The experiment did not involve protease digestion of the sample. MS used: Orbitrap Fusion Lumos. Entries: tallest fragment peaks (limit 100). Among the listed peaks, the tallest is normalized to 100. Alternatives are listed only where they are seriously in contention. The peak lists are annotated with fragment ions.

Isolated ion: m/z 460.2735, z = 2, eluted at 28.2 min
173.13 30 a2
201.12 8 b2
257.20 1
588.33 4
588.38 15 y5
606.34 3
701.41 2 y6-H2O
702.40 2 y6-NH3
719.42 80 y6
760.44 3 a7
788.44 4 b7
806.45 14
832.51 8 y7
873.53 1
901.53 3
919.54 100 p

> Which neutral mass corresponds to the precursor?
Mass (neutral) 918.532 Da, computed as (m/z − 1.00728) × 2.

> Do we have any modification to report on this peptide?
None to report.

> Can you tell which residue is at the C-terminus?
The residue is leucine or isoleucine (L/I).

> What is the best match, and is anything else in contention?
SIMKRTAL
Confidence: very strong, 99%
Other candidates: n/a